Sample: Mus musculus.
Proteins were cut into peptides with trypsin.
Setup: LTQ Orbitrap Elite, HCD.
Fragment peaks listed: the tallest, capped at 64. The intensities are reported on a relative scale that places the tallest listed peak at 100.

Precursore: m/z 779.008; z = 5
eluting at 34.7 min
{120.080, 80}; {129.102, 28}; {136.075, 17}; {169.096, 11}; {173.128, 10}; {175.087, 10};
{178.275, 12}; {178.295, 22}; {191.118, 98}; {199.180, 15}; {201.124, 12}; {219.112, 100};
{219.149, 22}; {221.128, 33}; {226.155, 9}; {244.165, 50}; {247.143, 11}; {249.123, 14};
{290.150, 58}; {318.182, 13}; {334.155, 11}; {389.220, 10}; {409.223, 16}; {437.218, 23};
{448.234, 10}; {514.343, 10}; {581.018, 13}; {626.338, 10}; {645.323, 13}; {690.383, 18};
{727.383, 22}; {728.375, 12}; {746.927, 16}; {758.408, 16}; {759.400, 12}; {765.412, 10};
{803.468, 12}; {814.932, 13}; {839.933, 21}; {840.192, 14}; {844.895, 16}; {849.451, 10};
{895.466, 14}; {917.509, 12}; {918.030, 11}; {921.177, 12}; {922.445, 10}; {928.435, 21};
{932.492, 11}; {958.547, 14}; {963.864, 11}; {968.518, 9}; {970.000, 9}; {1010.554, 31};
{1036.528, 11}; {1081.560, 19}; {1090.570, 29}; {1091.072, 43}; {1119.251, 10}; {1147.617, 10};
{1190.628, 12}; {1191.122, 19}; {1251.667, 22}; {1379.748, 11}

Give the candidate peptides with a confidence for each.
AFAFVTFADDKVAQSLC(cam)GEDLIIKGISVHISNAEPK
ID confidence: confident

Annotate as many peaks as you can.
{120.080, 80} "immonium F"; {129.102, 28} "y1-H2O"; {136.075, 17} "n/a"; {169.096, 11} "n/a"; {173.128, 10} "int VT-CO"; {175.087, 10} "n/a";
{178.275, 12} "n/a"; {178.295, 22} "n/a"; {191.118, 98} "a2"; {199.180, 15} "n/a"; {201.124, 12} "int VT"; {219.112, 100} "b2";
{219.149, 22} "int FV-CO"; {221.128, 33} "int TF-CO"; {226.155, 9} "y2-H2O"; {244.165, 50} "y2"; {247.143, 11} "int FV"; {249.123, 14} "int TF";
{290.150, 58} "b3"; {318.182, 13} "int AFV"; {334.155, 11} "n/a"; {389.220, 10} "n/a"; {409.223, 16} "a4"; {437.218, 23} "b4";
{448.234, 10} "y8++"; {514.343, 10} "n/a"; {581.018, 13} "n/a"; {626.338, 10} "y12++"; {645.323, 13} "y6"; {690.383, 18} "y13++";
{727.383, 22} "y20+++"; {728.375, 12} "n/a"; {746.927, 16} "y14++"; {758.408, 16} "y7"; {759.400, 12} "n/a"; {765.412, 10} "n/a";
{803.468, 12} "y15++"; {814.932, 13} "n/a"; {839.933, 21} "n/a"; {840.192, 14} "n/a"; {844.895, 16} "n/a"; {849.451, 10} "n/a";
{895.466, 14} "y8"; {917.509, 12} "n/a"; {918.030, 11} "n/a"; {921.177, 12} "n/a"; {922.445, 10} "n/a"; {928.435, 21} "n/a";
{932.492, 11} "n/a"; {958.547, 14} "n/a"; {963.864, 11} "n/a"; {968.518, 9} "n/a"; {970.000, 9} "n/a"; {1010.554, 31} "y19++";
{1036.528, 11} "y29+++"; {1081.560, 19} "y10"; {1090.570, 29} "y20++"; {1091.072, 43} "y20++ iso1"; {1119.251, 10} "y31+++"; {1147.617, 10} "n/a";
{1190.628, 12} "y22++"; {1191.122, 19} "y22++ iso1"; {1251.667, 22} "y12"; {1379.748, 11} "n/a"